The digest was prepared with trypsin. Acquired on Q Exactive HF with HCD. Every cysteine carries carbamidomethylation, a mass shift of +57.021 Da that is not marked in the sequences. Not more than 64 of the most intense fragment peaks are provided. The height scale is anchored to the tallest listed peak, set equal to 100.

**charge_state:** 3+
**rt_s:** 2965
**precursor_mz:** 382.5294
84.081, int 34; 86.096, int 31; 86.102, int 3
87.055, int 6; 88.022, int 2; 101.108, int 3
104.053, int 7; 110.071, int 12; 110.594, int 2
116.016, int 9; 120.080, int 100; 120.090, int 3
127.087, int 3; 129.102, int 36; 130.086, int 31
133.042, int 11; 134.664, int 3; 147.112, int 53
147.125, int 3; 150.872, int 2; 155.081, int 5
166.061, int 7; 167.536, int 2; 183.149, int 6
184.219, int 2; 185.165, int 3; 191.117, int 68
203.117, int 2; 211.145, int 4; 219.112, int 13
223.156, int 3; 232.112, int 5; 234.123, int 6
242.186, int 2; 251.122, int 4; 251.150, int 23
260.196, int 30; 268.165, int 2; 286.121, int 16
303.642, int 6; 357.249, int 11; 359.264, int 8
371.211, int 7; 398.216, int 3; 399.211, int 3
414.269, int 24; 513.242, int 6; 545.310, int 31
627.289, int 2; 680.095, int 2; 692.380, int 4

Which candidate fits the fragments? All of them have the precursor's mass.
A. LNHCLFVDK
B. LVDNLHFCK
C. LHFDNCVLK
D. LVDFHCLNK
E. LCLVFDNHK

C
Matched fragment ions of the b and y series: 1 for A, 2 for B, 7 for C, 1 for D and 3 for E.

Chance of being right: 99%
Peak annotations:
- 147.112: y1
- 260.196: y2
- 359.264: y3
- 251.150: b2
- 398.216: b3
- 513.242: b4
- 627.289: b5
- 129.102: y1-H2O
- 130.086: y1-NH3
- 242.186: y2-H2O
- 223.156: a2
- 84.081: immonium K-NH3
- 86.096: immonium L/I
- 87.055: immonium N
- 101.108: immonium K
- 110.071: immonium H
- 120.080: immonium F
- 133.042: immonium C(cam)